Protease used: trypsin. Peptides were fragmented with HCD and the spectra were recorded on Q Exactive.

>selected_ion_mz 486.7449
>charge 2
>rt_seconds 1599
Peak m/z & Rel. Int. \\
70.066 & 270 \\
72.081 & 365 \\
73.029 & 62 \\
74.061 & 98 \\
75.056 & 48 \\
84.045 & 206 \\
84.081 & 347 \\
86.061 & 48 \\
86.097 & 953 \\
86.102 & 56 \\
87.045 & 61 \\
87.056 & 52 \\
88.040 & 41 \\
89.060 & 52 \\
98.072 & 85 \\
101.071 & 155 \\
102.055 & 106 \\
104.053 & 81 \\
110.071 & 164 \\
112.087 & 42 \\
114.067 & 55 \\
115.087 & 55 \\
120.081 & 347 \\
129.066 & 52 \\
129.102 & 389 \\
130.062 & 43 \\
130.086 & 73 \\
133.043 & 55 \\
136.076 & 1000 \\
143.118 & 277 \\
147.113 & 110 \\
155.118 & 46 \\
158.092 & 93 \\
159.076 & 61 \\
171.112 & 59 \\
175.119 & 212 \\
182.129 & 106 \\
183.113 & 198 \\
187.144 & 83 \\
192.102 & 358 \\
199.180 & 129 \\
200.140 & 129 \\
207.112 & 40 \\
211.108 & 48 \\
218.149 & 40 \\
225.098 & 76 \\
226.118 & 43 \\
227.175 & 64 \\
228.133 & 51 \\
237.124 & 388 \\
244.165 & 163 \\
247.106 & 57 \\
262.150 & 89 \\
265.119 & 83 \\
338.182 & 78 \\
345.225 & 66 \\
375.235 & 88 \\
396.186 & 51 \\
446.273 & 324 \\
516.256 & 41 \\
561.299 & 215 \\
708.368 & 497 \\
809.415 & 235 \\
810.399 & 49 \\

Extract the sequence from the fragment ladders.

The precursor at m/z 486.7449, charge 2+, has a neutral mass of 971.475 Da.

Reading the y ions from the C-terminus, with water plus a proton (19.018) as the start:
y1 175.119: +156.101 = R
y3 345.225: +170.106 = possibly A + V, or G + L/I (order not shown)
y4 446.273: +101.048 = T
y5 561.299: +115.026 = D
y6 708.368: +147.069 = F
y7 809.415: +101.047 = T
Last y ion to MH+: 163.07 = Y

Reading, N- to C-terminus: YTFDT(170.106 Da)R (unresolved stretches are given as masses).

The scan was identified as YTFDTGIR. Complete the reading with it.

Gap 170.106 -> GI (170.106)
The whole peptide comes to 971.471 Da, against 971.475 measured.

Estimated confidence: confident
Peaks accounted for:
74.061 → imm. T
86.097 → imm. L/I
88.040 → imm. D
112.087 → imm. R-NH3
120.081 → imm. F
136.076 → imm. Y
143.118 → GI-CO internal
158.092 → y1-NH3
159.076 → TG internal
171.112 → GI internal
175.119 → y1
237.124 → a2
247.106 → b2-H2O
265.119 → b2
345.225 → y3
446.273 → y4
561.299 → y5
708.368 → y6
809.415 → y7